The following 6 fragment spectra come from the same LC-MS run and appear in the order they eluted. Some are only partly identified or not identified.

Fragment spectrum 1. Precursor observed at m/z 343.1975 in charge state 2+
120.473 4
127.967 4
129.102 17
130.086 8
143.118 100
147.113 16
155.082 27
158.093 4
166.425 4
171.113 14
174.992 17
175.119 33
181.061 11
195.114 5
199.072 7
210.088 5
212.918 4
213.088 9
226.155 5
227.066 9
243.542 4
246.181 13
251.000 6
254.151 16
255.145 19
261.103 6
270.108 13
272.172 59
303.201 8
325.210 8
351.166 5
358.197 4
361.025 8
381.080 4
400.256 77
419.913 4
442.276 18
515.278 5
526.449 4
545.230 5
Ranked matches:
1. GIDPGVK (98%)
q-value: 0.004
Precursor neutral mass: 684.380 Da
Peptide ends: one end was not made by the enzyme
Fragment annotation: 129.102: y1-H2O, 130.086: y1-NH3, 143.118: a2, 147.113: y1, 155.082: int(PG), 171.113: b2, 213.088: int(DP), 246.181: y2, 254.151: int(PGV), 270.108: int(DPG), 303.201: y3, 400.256: y4, 515.278: y5

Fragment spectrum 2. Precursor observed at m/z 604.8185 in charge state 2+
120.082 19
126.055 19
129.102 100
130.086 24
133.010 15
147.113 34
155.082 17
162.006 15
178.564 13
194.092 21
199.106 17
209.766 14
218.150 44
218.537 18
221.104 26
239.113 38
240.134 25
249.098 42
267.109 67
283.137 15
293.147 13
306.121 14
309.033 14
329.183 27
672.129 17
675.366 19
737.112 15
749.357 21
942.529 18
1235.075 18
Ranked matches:
1. HEGPIAGSLEAK (90%)
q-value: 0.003
Precursor neutral mass: 1207.622 Da
Peptide ends: one end was not made by the enzyme
Fragment annotation: 129.102: y1-H2O, 130.086: y1-NH3, 147.113: y1, 155.082: int(GP), 218.150: y2, 239.113: a2, 249.098: b2-H2O, 267.109: b2, 306.121: b3-H2O, 329.183: y3-H2O, 675.366: y7, 749.357: b8, 942.529: y10

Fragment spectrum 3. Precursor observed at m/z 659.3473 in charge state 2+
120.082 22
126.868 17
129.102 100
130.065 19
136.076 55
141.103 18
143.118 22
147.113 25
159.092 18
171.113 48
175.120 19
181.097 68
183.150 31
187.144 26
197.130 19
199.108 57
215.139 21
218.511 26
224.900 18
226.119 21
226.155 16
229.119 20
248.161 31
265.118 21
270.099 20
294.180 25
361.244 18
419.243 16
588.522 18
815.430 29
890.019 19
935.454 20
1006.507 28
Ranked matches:
1. PTIADSISGDITK (99%)
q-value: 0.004
Precursor neutral mass: 1316.680 Da
Peptide ends: one end was not made by the enzyme
Fragment annotation: 129.102: y1-H2O, 147.113: y1, 171.113: a2, 181.097: b2-H2O, 199.108: b2, 248.161: y2, 294.180: b3-H2O, 361.244: y3, 1006.507: y10

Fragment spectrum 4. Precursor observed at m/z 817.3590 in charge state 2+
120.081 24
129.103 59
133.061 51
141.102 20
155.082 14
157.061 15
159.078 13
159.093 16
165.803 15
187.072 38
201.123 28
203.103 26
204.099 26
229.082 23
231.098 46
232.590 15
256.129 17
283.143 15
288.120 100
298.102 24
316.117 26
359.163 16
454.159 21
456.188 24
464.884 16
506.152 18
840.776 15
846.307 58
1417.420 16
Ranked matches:
1. TEGAPGWDM(ox)QDLLAN (75%)
2. something unlisted (25%)
Precursor neutral mass: 1632.703 Da
Fragment annotation: 133.061: y1, 155.082: int(PG), 159.093: immonium W, 187.072: y2-NH3, 203.103: a2, 204.099: y2, 231.098: b2, 283.143: int(GAPG), 288.120: b3, 456.188: int(PGWD)

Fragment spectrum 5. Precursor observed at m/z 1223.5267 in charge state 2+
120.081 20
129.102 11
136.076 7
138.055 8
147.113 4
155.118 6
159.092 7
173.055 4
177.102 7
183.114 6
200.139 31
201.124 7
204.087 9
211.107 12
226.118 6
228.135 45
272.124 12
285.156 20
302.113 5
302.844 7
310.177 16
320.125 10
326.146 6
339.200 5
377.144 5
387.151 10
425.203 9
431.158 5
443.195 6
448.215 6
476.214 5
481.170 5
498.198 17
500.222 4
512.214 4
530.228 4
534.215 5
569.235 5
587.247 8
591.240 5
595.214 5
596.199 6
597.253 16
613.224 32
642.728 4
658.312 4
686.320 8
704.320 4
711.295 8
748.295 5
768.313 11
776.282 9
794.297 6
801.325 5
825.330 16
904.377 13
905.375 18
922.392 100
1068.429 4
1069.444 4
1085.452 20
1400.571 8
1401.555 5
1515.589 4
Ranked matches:
1. NLGFDGVDIDWEYPGGNGDDYK (99%)
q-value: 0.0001
Precursor neutral mass: 2445.039 Da
Peptide ends: one end was not made by the enzyme
Fragment annotation: 120.081: immonium F, 129.102: y1-H2O, 136.076: immonium Y, 147.113: y1, 159.092: immonium W, 173.055: int(DG), 200.139: a2, 211.107: b2-NH3, 228.135: b2, 272.124: int(DGV), 285.156: b3, 302.113: int(DW), 310.177: y2, 320.125: int(GFD), 326.146: int(PGGN), 377.144: int(GFDG), 387.151: int(DGVD), 425.203: y3, 431.158: int(DWE), 498.198: int(PGGNGD), 530.228: b5-NH3, 587.247: b6-NH3, 597.253: y5, 686.320: b7-NH3, 711.295: y6, 768.313: y7, 825.330: y8, 904.377: y9-H2O, 905.375: y9-NH3, 922.392: y9, 1068.429: y10-NH3, 1085.452: y10, 1400.571: y12, 1515.589: y13

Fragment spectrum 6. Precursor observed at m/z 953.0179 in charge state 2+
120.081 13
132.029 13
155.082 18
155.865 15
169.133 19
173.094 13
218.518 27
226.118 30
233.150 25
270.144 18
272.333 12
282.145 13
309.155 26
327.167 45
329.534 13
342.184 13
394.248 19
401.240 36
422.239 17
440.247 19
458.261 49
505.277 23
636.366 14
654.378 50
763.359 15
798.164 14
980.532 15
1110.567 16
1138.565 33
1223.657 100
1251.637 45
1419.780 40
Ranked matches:
1. GAPARDTGAPIMIPVGPATL (90%)
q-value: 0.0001
Precursor neutral mass: 1904.021 Da
Peptide ends: one end was not made by the enzyme
Fragment annotation: 226.118: b3, 233.150: y2, 270.144: int(PAT), 327.167: int(TGAP), 342.184: int(PIM), 401.240: y4, 422.239: int(PVGPA), 440.247: y5-H2O, 458.261: y5, 636.366: y7-H2O, 654.378: y7, 1110.567: a12, 1138.565: b12, 1223.657: a13, 1251.637: b13

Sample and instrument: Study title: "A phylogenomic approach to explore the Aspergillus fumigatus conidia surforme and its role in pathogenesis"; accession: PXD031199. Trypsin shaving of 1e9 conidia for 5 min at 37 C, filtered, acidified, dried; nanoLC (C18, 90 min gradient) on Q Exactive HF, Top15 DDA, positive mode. The sample: material: conidial surface peptides (trypsin shaving); medium: potato dextrose agar. Cleavage enzyme: trypsin. Instrument of acquisition: Q Exactive HF.